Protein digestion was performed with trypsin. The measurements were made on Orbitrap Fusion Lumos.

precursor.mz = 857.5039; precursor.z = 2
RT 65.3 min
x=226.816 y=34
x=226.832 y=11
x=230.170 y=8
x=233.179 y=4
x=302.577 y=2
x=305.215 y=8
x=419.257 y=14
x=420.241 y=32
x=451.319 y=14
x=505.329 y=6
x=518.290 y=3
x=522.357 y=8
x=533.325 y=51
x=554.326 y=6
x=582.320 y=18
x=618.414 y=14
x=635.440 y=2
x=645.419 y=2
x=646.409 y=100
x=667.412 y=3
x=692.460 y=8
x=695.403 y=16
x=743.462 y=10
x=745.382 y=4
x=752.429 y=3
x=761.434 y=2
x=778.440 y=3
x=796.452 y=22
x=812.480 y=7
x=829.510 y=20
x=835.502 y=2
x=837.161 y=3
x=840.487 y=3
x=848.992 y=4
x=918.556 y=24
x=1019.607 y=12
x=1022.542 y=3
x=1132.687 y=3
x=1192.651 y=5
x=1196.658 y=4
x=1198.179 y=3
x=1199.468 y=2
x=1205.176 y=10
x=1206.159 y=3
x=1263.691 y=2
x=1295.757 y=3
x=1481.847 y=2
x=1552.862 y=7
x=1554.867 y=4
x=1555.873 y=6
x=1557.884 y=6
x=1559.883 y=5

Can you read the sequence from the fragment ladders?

The precursor's neutral mass is 1712.993 Da, given m/z 857.5039 and charge 2+.

In the y series, reading runs from the C-terminus and begins at water plus a proton (19.018):
y1 451.319: +432.301 = K(+304.21)
y2 522.357: +71.038 = A
y3 635.440: +113.083 = L/I
y4 692.460: +57.020 = G
y6 918.556: +226.096 = a gap (could be E + P, in either order)
y7 1019.607: +101.051 = T
y8 1132.687: +113.080 = L/I
y9 1295.757: +163.070 = Y
What remains between the final y ion and the whole peptide (MH+)? 418.24 = N with the terminal +304.21

For the b series, read from the N-terminus and start from a proton (1.007):
b1 419.257: +418.250 = N with the terminal +304.21
b2 582.320: +163.063 = Y
b3 695.403: +113.083 = L/I
b4 796.452: +101.049 = T
b6 1022.542: +226.090 = a gap (could be E + P, in either order)
b8 1192.651: +170.109 = a gap (could be A + V, or G + L/I, in either order)
b9 1263.691: +71.040 = A
Step from the last b ion to MH+ less water: 432.30 = K(+304.21)

The steps fix (tmtpro)-NYLT[gap 226.090]GLAK(tmtpro), where a mass stands for residues that they leave open. Leu and Ile weigh the same, so both are written L.

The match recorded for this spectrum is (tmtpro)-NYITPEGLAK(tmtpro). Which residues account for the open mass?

226.090 Da is PE, whose residues add up to 226.095.
The whole peptide comes to 1712.996 Da, against 1712.993 measured.

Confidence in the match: firm, 99%
What each peak is: 918.556 y6 | 796.452 b4 | 582.320 b2 | 695.403 b3 | 419.257 b1 | 618.414 y3-17 | 451.319 y1 | 1019.607 y7 | 692.460 y4 | 522.357 y2 | 305.215 tag ion | 505.329 y2-17 | 554.326 a2 | 1192.651 b8 | 848.992 precursor-17^2 | 667.412 a3 | 1022.542 b6 | 1295.757 y9 | 1132.687 y8 | 778.440 b4-18 | 1263.691 b9 | 635.440 y3